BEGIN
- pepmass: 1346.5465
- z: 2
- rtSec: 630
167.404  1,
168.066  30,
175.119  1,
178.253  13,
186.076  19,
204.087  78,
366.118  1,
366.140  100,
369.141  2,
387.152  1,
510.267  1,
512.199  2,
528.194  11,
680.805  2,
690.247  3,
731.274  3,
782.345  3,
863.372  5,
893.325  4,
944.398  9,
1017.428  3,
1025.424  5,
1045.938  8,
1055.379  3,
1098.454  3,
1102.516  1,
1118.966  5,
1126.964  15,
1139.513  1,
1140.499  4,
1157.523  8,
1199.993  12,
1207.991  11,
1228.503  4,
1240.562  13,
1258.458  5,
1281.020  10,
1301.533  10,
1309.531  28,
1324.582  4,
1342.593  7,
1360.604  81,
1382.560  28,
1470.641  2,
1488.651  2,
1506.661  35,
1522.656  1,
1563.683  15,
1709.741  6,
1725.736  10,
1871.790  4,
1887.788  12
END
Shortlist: {"EEQFNSTFR plus an N-glycan near 1534 Da; its composition is open, taking the precursor as the M+1 isotope peak": 0.90}
Neutral mass: 2691.078 Da
Annotated peaks:
- HexNAc-2H2O, 168.066
- y1+, 175.119
- HexNAc-H2O, 186.076
- HexNAc, 204.087
- HexHexNAc, 366.140
- b3-H2O+, 369.141
- b3+, 387.152
- y4+, 510.267
- HexHexNAcFuc, 512.199
- Hex2HexNAc, 528.194
- Y1++, 680.805
- Y2++, 782.345
- Y3++, 863.372
- Y4++, 944.398
- Y5++, 1025.424
- Y0+, 1157.523
- Y1+, 1360.604
- Y1+Fuc+, 1506.661
- Y2+, 1563.683
- Y2+Fuc+, 1709.741
- Y3+, 1725.736
- Y4+, 1887.788

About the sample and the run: The material is from Homo sapiens. Protease for the digest: trypsin. MS/MS on Orbitrap Fusion Lumos, fragmentation by HCD.